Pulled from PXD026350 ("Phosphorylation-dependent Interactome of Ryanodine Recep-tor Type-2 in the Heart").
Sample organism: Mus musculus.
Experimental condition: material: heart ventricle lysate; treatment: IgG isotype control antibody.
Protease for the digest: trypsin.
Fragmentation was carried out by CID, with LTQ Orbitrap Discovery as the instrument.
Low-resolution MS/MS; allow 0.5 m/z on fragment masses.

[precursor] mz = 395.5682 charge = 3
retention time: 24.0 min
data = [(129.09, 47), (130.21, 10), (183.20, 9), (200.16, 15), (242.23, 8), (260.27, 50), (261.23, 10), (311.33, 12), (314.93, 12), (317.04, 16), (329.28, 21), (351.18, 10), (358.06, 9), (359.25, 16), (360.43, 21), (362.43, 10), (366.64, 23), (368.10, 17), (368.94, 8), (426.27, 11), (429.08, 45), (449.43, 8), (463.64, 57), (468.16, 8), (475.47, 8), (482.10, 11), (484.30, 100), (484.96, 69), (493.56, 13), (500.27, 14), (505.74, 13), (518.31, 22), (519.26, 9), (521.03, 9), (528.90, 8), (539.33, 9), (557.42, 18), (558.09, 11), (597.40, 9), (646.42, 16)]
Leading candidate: AKEPIKEELK
Probability correct: 99%
Mass error: +1.3 ppm
Matched intensity: 57%
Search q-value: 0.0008
Ion assignments: 260.27 -> y2, 518.31 -> y4, 646.42 -> y5, 429.08 -> y7^2+, 493.56 -> y8^2+, 557.42 -> y9^2+, 200.16 -> b2, 426.27 -> b4, 539.33 -> b5, 463.64 -> b8^2+, 129.09 -> y1-H2O, 242.23 -> y2-H2O, 500.27 -> y4-H2O, 484.30 -> y8-H2O^2+, 329.28 -> b3 or y8^3+, 519.26 -> y4 M+1